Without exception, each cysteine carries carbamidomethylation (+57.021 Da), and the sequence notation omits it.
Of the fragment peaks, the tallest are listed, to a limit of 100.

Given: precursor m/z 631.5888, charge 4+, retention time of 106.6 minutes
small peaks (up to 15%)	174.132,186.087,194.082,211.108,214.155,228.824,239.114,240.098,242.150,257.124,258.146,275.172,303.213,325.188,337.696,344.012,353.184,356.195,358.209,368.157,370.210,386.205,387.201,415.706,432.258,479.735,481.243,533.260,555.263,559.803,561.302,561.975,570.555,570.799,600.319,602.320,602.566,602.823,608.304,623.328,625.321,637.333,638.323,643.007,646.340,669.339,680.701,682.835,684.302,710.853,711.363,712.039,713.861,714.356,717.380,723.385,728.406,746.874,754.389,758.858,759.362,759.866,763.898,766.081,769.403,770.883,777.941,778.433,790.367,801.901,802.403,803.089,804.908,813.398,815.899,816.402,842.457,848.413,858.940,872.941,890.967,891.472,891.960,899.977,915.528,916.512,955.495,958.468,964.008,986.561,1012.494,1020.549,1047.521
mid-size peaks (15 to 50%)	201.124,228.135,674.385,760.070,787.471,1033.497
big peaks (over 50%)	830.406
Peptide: VQQQLQDEVRQANAQLLEERK
Est. probability: 99%
Matched intensity: 29%
Bond coverage: 15 of 20
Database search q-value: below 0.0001
From protein: Mitotic spindle assembly checkpoint protein MAD1 (Mad1l1, Q9WTX8)
Protein positions: 365-385
Measured neutral mass: 2522.326 Da
Stretches of unproven order: V1-Q2, R10-N13, R20-K21
Marked peaks: 211.11 b2-NH3 | 228.14 b2 | 257.12 internal-ANA | 303.21 y2 | 337.70 y5++ | 356.20 b3 | 370.21 internal-QQL | 432.26 y3 | 561.30 y4 | 561.98 y14+++ | 600.32 y15+++ | 643.01 y16+++ | 674.39 y5 | 680.70 y17+++ | 723.39 y18+++ | 728.41 y12++ | 766.08 y19+++ | 777.94 y13++ | 787.47 y6 | 804.91 b14++ | 842.46 y14++ | 890.97 y15-H2O++ | 891.47 y15-NH3++ | 899.98 y15++ | 915.53 y7 | 955.50 y16-NH3++ | 964.01 y16++ | 986.56 y8 | 1020.55 y17++

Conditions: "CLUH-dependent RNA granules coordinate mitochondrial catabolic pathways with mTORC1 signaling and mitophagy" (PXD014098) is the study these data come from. The sample was obtained from Mus musculus. Experimental condition: material: primary hepatocytes; genotype: liver-specific Cluh knockout. The proteins had been digested by trypsin. Precursors were fragmented using HCD; instrument: Q Exactive.